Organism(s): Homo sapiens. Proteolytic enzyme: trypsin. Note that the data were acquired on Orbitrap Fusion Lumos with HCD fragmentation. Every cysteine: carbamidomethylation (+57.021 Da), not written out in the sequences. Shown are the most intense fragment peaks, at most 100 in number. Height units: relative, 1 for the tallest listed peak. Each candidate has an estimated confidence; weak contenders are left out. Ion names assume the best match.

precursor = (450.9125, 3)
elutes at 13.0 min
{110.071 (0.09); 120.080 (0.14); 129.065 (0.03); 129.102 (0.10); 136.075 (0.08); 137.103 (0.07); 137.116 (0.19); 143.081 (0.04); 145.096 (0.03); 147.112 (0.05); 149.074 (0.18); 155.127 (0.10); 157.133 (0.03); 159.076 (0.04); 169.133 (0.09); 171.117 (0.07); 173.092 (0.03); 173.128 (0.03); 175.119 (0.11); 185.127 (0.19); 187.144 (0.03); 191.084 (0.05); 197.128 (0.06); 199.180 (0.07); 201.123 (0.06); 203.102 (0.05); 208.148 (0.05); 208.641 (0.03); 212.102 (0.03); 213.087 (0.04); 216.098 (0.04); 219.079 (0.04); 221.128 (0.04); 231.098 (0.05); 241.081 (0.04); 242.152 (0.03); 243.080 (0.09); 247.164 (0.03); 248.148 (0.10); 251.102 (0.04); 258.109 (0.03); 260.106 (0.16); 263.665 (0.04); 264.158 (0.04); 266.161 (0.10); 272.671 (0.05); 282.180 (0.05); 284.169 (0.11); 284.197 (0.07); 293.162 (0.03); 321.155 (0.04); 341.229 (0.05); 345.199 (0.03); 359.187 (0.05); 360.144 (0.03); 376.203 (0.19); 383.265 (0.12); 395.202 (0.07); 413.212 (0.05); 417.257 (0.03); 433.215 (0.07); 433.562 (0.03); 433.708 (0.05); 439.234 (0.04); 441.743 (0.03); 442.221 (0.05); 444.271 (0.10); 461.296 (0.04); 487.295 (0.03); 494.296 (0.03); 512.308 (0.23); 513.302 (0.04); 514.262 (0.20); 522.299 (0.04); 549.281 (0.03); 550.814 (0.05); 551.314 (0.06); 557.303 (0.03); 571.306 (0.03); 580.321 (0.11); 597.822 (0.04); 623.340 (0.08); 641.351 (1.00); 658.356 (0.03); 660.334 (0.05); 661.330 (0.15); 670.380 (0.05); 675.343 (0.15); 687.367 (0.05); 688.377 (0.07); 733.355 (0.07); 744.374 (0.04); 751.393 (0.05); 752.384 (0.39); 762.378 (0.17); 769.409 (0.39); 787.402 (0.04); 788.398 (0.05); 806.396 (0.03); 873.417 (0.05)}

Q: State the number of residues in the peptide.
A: Its length is 11 residues.

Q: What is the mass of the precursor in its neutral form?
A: 1349.716 Da, which is the difference m/z − 1.00728 multiplied by 3.

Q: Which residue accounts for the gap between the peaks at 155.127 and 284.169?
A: The gap comes to 129.042. The residue that fits is glutamate (E), residue mass 129.043.

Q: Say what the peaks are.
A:
y(1) +K[Label:13C(6)15N(2)]: 155.127
y(2) +E: 284.169
y(3) +E: 413.212
y(4) +T: 514.262
y(5) +F: 661.330
y(6) +T: 762.378
b(4): 461.296
y(1)-H2O: 137.116
y(2)-H2O: 266.161
y(3)-H2O: 395.202
y(6)-H2O: 744.374
y(7)-NH3: 873.417
b(2)-H2O: 247.164
b(2)-NH3: 248.148
b(3)-NH3: 345.199
b(4)-NH3: 444.271
immonium F: 120.080

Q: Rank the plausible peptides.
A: QK[Label:13C(6)15N(2)]PVQTFTEEK[Label:13C(6)15N(2)], 99%

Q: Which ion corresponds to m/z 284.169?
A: The peak at m/z 284.169 is assigned to y(2), which represents the last 2 residues (EK), charge 1+.

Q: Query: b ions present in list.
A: b4.

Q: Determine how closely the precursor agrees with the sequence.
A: The deviation from the calculated m/z of 450.9127 is -0.4 ppm.

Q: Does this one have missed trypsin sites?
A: No missed cleavages.